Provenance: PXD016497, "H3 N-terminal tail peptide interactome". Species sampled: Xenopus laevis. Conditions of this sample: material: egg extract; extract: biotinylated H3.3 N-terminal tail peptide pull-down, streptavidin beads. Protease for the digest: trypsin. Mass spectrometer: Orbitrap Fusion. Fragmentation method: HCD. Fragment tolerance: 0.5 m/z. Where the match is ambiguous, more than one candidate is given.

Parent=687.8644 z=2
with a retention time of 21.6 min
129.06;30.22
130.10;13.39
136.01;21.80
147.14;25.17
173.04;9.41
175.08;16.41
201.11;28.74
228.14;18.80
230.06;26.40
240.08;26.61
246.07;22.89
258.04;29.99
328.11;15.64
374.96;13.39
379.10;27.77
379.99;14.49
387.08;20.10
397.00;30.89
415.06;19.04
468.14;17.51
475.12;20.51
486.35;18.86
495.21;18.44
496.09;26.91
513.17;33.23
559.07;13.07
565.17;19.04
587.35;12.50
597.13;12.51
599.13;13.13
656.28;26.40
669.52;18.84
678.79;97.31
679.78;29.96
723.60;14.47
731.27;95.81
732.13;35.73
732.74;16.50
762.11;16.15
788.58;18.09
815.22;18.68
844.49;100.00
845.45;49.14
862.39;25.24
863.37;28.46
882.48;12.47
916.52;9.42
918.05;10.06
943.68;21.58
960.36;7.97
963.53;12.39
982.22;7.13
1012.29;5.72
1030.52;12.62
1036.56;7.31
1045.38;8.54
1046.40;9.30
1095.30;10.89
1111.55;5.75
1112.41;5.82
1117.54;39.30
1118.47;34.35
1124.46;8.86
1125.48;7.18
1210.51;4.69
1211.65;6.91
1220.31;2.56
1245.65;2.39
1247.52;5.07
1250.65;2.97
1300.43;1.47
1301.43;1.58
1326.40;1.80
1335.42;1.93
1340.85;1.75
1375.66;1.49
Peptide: QESSVIGAQTQVK
Estimated confidence: 0.99
Modifications: none
Calculated mass: 1373.7151 Da
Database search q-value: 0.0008
Organism: Xenopus laevis
Precursor neutral mass: 1373.714 Da
Marked peaks: 844.49: y8; 678.79: precursor-H2O++; 731.27: y7; 845.45: y8 M+1; 1117.54: y11; 732.13: y7 M+1; 1118.47: y11 M+1; 513.17: b5-H2O; 129.06: y1-H2O; 258.04: b2; 240.08: b2-H2O; 230.06: a2; 656.28: y6-H2O; 147.14: y1; 246.07: y2; 943.68: y9; 475.12: y4; 415.06: b4-NH3; 228.14: y2-H2O; 328.11: b3-NH3; 1030.52: y10; 882.48: b9-H2O; 1211.65: b12-NH3; 1112.41: b11-NH3; 1111.55: b11-H2O; 1210.51: b12-H2O